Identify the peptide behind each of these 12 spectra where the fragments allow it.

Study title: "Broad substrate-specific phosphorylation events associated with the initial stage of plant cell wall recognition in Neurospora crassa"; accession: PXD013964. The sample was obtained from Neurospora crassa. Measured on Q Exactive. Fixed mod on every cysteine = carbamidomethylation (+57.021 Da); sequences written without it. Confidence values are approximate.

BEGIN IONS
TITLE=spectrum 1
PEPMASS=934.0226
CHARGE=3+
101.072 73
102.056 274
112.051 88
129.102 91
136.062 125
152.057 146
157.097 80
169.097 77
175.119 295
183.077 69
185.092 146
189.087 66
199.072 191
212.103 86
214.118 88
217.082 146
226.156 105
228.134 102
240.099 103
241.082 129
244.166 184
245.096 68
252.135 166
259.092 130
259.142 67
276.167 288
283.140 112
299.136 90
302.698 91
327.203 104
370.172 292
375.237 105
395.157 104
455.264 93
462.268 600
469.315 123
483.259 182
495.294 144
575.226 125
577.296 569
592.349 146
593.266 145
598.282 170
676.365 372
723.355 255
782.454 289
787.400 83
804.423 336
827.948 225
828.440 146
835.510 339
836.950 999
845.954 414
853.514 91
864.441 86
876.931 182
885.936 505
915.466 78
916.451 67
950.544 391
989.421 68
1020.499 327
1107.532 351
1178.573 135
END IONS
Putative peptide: unassigned

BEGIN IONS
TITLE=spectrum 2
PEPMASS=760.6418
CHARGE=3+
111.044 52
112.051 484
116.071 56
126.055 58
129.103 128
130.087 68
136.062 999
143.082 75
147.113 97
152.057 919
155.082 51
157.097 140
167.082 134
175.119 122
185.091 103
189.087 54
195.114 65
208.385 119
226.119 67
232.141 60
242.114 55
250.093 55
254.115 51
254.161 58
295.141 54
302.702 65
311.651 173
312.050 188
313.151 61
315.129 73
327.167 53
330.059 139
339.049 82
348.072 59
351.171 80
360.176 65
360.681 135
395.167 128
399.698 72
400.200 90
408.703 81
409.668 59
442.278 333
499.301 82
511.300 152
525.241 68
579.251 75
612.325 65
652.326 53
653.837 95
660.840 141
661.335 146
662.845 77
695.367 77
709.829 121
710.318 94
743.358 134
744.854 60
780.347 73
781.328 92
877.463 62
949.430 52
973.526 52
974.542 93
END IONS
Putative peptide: none found

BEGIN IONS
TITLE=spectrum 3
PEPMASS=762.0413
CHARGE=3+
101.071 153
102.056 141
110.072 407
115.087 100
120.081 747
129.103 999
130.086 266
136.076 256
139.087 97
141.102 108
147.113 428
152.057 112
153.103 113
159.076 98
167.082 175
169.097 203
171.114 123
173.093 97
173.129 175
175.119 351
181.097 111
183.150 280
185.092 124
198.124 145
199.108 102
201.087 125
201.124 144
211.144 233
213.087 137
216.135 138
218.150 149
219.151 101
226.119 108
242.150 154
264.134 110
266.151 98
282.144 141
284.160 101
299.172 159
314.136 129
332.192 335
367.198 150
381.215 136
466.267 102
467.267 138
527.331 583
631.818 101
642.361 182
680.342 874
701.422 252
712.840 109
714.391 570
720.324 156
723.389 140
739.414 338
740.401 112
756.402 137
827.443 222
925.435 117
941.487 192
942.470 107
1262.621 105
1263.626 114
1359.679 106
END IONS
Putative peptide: no peptide assigned

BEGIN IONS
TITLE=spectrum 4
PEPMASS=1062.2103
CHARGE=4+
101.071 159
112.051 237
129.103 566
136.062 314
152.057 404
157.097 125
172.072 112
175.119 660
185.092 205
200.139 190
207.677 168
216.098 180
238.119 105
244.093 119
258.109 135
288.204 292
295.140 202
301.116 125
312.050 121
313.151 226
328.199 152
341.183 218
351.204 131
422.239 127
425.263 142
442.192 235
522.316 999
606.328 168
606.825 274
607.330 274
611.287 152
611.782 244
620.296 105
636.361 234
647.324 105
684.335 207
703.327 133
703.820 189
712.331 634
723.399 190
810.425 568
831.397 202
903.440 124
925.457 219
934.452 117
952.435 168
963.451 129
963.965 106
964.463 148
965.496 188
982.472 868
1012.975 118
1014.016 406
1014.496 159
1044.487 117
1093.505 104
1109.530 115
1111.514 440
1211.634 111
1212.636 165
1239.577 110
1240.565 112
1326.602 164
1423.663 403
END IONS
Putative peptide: no peptide assigned

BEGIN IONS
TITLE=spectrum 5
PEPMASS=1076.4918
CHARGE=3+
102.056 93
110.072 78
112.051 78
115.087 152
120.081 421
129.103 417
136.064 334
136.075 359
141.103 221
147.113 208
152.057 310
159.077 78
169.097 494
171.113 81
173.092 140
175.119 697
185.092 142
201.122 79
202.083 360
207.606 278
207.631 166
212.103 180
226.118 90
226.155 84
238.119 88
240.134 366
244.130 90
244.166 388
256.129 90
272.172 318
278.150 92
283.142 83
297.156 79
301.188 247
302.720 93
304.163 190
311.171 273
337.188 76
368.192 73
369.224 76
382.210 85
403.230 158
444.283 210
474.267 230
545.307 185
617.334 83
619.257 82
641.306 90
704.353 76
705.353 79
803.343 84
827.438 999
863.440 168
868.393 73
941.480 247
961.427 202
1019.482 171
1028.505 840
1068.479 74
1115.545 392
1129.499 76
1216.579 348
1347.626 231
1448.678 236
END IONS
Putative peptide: no confident match

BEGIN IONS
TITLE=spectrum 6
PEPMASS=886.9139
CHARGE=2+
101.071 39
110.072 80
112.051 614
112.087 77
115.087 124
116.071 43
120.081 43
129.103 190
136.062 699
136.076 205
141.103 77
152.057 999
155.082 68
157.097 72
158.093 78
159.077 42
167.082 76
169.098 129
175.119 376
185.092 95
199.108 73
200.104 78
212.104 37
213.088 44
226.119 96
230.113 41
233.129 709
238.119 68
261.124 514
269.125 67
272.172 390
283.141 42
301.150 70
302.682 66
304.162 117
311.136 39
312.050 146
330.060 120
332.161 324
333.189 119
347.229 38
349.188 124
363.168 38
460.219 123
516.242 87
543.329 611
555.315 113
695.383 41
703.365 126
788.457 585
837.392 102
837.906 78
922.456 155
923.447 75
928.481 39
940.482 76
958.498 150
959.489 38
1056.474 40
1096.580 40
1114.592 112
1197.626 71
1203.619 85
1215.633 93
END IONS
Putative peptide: PYAQTGVS(ph)GTSTPIGTR [possible, 55%] or PYAQTGVSGTST(ph)PIGTR [unlikely, 15%] or PYAQTGVSGT(ph)STPIGTR [unlikely, 10%] or PYAQTGVSGTS(ph)TPIGTR [unlikely, 10%]
Identified fragments for the leading candidate: Imm-Q (101.071); Imm-R-NH3 (112.087); Imm-Y (136.076); y1-NH3 (158.093); y1 (175.119); a2 (233.129); b2 (261.124); internal-AQT-H2O (283.141); internal-AQT (301.150); b3 (332.161); y3 (333.189); internal-YAQ (363.168); b4 (460.219); y5 (543.329); y10-H3PO4 (958.498); y10-H3PO4 13C (959.489); y10 (1056.474); y12-H3PO4 (1114.592); y13-H3PO4 (1215.633)

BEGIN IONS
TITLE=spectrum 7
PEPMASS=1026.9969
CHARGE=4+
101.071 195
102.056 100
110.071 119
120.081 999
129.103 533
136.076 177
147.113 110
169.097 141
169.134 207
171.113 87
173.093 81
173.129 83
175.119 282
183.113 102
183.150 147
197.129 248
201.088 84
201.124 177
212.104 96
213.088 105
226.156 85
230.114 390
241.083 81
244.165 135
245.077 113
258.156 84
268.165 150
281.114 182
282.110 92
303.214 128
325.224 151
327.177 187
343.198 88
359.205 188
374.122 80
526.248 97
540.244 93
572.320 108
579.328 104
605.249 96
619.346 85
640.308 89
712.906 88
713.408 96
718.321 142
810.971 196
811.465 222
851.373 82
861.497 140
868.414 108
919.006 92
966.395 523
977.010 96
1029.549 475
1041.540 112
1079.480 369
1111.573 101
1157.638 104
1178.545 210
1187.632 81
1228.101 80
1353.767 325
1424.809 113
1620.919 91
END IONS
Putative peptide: none found

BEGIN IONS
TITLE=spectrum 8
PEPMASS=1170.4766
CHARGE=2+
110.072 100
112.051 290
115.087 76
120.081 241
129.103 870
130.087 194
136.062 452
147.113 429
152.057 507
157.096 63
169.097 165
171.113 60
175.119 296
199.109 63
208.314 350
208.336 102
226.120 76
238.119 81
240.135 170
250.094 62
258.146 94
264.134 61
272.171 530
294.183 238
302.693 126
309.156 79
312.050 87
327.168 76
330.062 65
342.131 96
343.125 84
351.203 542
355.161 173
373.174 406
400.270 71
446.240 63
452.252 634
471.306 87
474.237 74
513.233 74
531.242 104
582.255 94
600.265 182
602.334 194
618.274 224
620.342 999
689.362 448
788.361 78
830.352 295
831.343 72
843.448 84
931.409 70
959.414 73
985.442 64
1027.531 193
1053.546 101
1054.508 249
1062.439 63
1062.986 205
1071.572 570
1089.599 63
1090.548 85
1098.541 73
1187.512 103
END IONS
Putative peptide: unknown

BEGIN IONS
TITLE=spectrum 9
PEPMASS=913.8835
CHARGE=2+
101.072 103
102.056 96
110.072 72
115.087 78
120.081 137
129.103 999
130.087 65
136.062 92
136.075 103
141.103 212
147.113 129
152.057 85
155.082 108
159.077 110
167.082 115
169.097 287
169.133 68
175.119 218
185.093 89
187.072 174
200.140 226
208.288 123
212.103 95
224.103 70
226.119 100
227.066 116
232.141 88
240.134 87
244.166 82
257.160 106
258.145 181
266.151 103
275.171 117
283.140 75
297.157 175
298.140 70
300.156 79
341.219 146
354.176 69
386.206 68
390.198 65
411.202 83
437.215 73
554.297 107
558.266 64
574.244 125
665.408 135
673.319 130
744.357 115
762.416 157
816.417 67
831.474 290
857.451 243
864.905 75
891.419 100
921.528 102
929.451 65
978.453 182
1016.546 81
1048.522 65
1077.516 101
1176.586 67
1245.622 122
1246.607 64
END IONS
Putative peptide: DAAKS(ph)VVSFAVS(ph)DDQK [confident, 99%]
Identified fragments: Imm-Q (101.072); Imm-F (120.081); y1-H2O (129.103); y1-NH3 (130.087); y1 (147.113); a2 (159.077); b2 (187.072); y2-H2O (257.160); y2-NH3 (258.145); y2 (275.171); b4 (386.206); y3 (390.198); b6-H3PO4 (554.297); y5-H3PO4 (574.244); y6-H3PO4 (673.319); y7-H3PO4 (744.357); y8-H3PO4 (891.419); y9-H3PO4 (978.453); y10-H3PO4 (1077.516); y11-H3PO4 (1176.586)

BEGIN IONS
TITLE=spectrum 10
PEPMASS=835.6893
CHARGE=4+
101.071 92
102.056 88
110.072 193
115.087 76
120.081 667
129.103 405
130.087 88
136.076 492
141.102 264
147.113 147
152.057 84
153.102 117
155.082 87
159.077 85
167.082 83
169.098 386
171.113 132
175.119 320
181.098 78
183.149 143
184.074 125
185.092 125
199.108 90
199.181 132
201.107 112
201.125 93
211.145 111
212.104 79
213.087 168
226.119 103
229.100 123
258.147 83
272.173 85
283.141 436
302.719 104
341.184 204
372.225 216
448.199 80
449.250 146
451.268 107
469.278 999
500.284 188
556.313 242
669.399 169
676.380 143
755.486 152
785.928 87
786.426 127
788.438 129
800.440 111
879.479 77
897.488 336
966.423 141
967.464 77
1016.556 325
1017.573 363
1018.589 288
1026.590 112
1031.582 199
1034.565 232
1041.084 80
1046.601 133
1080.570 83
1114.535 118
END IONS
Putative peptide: none found

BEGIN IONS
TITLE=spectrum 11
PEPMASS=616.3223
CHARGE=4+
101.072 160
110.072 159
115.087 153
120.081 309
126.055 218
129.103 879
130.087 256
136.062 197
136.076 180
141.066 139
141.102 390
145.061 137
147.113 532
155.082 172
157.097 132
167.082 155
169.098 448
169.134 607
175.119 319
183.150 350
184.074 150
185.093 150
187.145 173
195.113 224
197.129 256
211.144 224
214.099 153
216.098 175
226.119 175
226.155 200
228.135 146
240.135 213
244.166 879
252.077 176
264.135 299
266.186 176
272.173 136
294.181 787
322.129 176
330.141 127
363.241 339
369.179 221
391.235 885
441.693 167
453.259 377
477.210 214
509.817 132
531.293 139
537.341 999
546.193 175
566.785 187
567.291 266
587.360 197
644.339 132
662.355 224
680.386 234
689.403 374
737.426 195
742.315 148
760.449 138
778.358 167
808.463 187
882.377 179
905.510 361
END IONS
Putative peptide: no peptide assigned

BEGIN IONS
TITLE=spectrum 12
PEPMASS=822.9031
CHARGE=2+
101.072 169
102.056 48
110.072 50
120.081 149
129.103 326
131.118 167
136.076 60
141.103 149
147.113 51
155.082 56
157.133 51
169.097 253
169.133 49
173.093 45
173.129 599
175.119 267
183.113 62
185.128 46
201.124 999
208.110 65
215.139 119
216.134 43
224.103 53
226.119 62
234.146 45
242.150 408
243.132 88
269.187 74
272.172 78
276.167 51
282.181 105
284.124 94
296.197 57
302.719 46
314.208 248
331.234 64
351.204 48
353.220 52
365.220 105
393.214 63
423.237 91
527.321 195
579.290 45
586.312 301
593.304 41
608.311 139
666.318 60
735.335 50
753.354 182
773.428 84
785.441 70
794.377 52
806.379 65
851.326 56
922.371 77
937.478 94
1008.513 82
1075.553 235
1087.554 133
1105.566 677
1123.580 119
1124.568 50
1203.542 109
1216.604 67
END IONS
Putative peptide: SLIQPALASSS(ph)SFTR [possible, 45%] or SLIQPALASSSS(ph)FTR [unlikely, 30%] or SLIQPALAS(ph)SSSFTR [unlikely, 15%] or SLIQPALASS(ph)SSFTR [unlikely, 5%]
Identified fragments for the leading candidate: Imm-Q (101.072); Imm-F (120.081); internal-PA-CO (141.103); internal-AL-CO (157.133); internal-PA (169.097); a2 (173.129); y1 (175.119); b2-H2O (183.113); internal-AL (185.128); b2 (201.124); internal-QP (226.119); internal-IQ (242.150); y2 (276.167); internal-PAL (282.181); b3-H2O (296.197); b3 (314.208); internal-PALA (353.220); y3 (423.237); y5-H3PO4 (579.290); y7-H3PO4 (753.354); y7 (851.326); y8 (922.371); y9-H3PO4 (937.478); y10-H3PO4 (1008.513); y11-H3PO4 (1105.566); y11 (1203.542)